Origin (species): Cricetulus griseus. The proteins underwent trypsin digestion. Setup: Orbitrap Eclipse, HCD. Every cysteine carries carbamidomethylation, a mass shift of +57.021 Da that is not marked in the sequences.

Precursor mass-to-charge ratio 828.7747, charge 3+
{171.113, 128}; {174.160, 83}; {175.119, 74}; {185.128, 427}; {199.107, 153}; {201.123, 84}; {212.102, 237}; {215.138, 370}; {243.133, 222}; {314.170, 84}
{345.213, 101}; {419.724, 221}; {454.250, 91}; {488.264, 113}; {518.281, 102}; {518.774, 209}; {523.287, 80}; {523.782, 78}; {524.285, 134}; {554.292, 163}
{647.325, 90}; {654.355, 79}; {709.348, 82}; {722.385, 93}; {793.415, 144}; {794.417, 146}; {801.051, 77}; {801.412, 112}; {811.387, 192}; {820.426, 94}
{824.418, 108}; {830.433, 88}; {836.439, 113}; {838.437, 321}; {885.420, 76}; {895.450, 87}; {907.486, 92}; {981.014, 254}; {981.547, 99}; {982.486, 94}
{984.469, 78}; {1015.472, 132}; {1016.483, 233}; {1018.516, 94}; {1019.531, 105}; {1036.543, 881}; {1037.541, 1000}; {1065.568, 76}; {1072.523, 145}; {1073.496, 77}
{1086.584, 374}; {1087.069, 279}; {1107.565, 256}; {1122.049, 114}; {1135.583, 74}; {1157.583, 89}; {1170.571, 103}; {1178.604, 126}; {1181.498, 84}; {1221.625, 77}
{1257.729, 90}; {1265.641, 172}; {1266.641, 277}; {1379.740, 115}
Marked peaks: {"y3": 345.21, "y8": 838.44, "y8++": 419.72, "y10": 1036.54, "y10++": 518.77, "y11": 1107.57, "y11++": 554.29, "y12": 1178.60, "y13": 1265.64, "y21++": 1037.54, "b2": 185.13, "b3": 314.17, "b8": 836.44, "b9": 907.49, "y8-H2O": 820.43, "b10-NH3": 1018.52, "internal PT-CO": 171.11, "internal PT": 199.11, "internal LS": 201.12, "internal PN": 212.10, "internal TL": 215.14, "internal LE": 243.13, "internal PNPTL": 523.29}
Hits:
1. ALEPNPTLAQALSAAPTPTASHPTK	good, 90%
Modifications: none; Chemical formula: C109H178N30O36; Theoretical neutral mass: 2483.3020 Da; Error: +0.1 ppm; Explained intensity: 53%; Backbone bonds with an ion: 11 of 24; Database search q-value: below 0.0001; Neutral mass: 2483.302 Da; Order taken from the database: A1-L2, N5-L8, Q10-L12, P16-T17, P18-H22, P23-K25